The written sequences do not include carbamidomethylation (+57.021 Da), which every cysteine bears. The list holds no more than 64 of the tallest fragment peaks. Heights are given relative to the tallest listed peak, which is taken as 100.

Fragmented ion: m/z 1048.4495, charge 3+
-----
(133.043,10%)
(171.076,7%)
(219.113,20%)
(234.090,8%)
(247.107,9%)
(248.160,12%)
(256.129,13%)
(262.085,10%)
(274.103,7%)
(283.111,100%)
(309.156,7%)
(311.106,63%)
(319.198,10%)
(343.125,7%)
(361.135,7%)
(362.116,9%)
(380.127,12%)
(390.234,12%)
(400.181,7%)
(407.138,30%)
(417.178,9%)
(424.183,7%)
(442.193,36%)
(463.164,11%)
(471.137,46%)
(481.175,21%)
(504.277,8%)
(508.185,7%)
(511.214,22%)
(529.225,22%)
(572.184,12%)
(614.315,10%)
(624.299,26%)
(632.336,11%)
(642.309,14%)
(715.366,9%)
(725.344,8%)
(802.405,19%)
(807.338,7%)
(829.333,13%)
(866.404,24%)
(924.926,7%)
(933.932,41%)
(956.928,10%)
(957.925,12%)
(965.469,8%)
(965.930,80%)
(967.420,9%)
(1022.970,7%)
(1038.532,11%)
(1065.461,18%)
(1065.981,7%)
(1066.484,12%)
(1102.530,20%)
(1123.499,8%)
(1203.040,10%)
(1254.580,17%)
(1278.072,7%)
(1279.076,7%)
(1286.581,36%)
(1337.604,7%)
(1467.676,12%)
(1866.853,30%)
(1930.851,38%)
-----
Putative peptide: M[+15.9949]YCTPASADSIPSSQGQEDHVSM[+15.9949]GANAATK - 90%
Modifications: oxidation on M1 and oxidation on M23 | Formula: C126H199N37O51S3 | Calculated monoisotopic mass: 3142.3278 Da | Mass error: -0.4 ppm | Share of listed intensity explained: 74% | Observed mass: 3142.327 Da | Residues the ladder does not order: M1-Y2, P5-A8, S10-I11, P12-D19, S22-M23, G24-A25, T29-K30
Assignments: C(cam) immonium = 133.043, CT-CO internal = 234.090, b2-CH4SO = 247.107, y2 = 248.160, PAS internal = 256.129, CT internal = 262.085, SAD internal = 274.103, a2 = 283.111, b2 = 311.106, y3 = 319.198, SADS internal = 361.135, y4 = 390.234, PSSQ internal = 400.181, b3-CH4SO = 407.138, PASAD internal = 442.193, b3 = 471.137, y5 = 504.277, b4-CH4SO = 508.185, PASADS internal = 529.225, b4 = 572.184, y7 = 632.336, y9-CH4SO = 802.405, y9 = 866.404, y19-CH4SO^2 = 933.932, y19-H2O^2 = 956.928, y10 = 965.469, y19^2 = 965.930, y11-CH4SO = 1038.532, y21^2 = 1065.981, y21^2 iso1 = 1066.484, y11 = 1102.530, y22^2 = 1123.499, y26-CH4SO^2 = 1254.580, y26-NH3^2 = 1278.072, y26^2 = 1286.581, y15-CH4SO = 1467.676, y19-CH4SO = 1866.853, y19 = 1930.851

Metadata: Sample organism: Prevotella intermedia ATCC 25611 = DSM 20706. Proteolytic enzyme: trypsin. Instrument used: Orbitrap Fusion Lumos.